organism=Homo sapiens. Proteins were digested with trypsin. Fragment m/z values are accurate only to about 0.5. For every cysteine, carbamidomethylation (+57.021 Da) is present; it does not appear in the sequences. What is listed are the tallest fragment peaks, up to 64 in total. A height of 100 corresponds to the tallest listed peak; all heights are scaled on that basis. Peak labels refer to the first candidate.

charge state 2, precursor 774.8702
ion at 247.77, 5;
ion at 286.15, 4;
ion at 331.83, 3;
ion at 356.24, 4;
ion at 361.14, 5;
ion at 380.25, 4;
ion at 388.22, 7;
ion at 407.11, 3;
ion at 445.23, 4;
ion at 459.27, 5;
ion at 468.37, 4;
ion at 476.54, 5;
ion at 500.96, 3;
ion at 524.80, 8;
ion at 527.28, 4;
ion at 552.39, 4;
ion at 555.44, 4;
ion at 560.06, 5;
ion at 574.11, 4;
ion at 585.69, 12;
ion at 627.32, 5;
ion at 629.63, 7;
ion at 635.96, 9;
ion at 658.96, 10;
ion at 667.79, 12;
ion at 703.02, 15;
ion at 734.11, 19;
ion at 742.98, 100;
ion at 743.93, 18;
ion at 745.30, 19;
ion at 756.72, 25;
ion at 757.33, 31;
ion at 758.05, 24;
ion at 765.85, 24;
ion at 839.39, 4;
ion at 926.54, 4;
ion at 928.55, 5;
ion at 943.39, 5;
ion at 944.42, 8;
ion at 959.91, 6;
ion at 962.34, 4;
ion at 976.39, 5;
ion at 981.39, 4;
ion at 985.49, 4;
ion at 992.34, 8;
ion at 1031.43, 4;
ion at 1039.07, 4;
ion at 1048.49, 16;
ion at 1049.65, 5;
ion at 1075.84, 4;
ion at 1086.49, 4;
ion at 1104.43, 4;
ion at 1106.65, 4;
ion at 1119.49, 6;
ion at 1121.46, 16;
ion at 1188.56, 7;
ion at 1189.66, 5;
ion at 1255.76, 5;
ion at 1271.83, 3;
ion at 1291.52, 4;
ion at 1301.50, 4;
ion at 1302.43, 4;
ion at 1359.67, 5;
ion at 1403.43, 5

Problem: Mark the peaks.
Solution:
- 361.14: y3
- 459.27: y4-NH3
- 524.80: y9^2
- 658.96: y12-H2O^2
- 667.79: y12^2
- 765.85: precursor-H2O^2
- 839.39: b8
- 926.54: b9
- 943.39: y8-H2O
- 944.42: y8-NH3
- 1031.43: y9-NH3
- 1048.49: y9
- 1049.65: y9 M+1
- 1119.49: y10
- 1188.56: b11
- 1189.66: b11 M+1
- 1301.50: b12
- 1302.43: b12 M+1

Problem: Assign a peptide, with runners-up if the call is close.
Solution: LTNTASNHSM(+15.99)DLTK (0.99)

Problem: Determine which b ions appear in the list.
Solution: b8, b9, b11 and b12.